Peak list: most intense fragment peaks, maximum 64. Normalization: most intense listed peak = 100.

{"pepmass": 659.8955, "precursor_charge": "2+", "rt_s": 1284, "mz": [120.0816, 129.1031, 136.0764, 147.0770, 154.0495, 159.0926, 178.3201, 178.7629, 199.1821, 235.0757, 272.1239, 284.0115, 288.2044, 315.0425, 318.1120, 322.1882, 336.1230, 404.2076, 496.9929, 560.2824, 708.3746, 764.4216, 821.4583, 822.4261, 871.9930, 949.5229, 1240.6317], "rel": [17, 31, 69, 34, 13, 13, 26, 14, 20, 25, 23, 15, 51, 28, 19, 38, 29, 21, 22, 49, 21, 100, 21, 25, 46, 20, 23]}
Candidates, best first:
* KKLQLSLADFR, probability 0.90
Modifications: none | Elemental formula: C60H103N17O16 | Theoretical neutral mass: 1317.7769 Da | Precursor error: -0.3 ppm | Backbone bonds with an ion: 4 of 10 | Protein's organism: Homo sapiens | Measured neutral mass: 1317.776 Da
Assignments:
m/z 322.1882: y2
m/z 708.3746: y6
m/z 821.4583: y7
m/z 949.5229: y8
m/z 120.0816: immonium F

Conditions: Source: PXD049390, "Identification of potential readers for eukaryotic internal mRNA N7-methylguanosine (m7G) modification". Sample origin: Homo sapiens. The study looks for proteins that preferentially bind internal N7-methylguanosine (m7G) in mRNA. Biotinylated in vitro transcribed RNA probes carrying unmodified G or m7G were incubated with HepG2 cell lysate, and the streptavidin pull-downs were analysed by gel-fractionated protein mass spectrometry, one sample per probe split into 10 gel bands. Proteolytic enzyme: trypsin. The spectra were recorded on Orbitrap Fusion Lumos.